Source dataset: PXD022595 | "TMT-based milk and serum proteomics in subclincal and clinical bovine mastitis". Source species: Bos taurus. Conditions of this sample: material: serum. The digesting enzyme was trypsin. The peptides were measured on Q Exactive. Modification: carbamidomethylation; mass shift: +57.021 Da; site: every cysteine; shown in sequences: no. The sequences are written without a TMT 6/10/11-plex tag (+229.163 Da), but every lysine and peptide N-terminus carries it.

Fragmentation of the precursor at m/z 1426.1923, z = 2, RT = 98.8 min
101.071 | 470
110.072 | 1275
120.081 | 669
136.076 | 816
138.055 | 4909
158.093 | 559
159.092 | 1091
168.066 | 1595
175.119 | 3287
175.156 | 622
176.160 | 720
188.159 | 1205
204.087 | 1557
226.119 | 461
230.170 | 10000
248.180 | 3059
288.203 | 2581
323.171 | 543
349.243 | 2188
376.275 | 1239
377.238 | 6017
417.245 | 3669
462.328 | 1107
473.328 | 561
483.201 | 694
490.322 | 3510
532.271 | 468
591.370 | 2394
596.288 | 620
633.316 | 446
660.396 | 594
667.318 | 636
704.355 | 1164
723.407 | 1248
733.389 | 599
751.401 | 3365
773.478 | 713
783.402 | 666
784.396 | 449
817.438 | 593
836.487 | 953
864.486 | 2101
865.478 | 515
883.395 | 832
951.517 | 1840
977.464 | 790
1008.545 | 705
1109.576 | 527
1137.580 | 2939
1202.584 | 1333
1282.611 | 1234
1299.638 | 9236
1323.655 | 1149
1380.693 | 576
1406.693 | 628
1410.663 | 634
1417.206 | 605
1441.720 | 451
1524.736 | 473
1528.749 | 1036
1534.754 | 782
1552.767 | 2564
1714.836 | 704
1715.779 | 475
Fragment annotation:
ion	m/z
imm Q	101.071
imm F	120.081
y1-NH3	158.093
imm W	159.092
y1	175.119
int(QP)	226.119
cleaved tag	230.170
y2	288.203
int(QPP)	323.171
a1	349.243
b1	377.238
y3	417.245
a2	462.328
int(PPQC)	483.201
b2	490.322
y4	532.271
b3	591.370
int(PPQCI)	596.288
y5	633.316
int(PPQCIA)	667.318
y6	704.355
a4	723.407
b4-H2O	733.389
b4	751.401
y7	817.438
a5	836.487
b5	864.486
b6	951.517
y8	977.464
b7	1008.545
b8	1137.580
y10	1202.584
y11-NH3	1282.611
y11	1299.638
b9	1323.655
b10-H2O	1406.693
y12-NH3	1410.663
precursor-H2O 2+	1417.206
y13	1528.749
b11-H2O	1534.754
b11	1552.767
Call: FITCISGEWTQPPQCIATDELR - 0.90
Mass error: -6.4 ppm
Bonds covered: 19 of 21
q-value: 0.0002
Order not shown by the fragments: T10-Q11, P13-Q14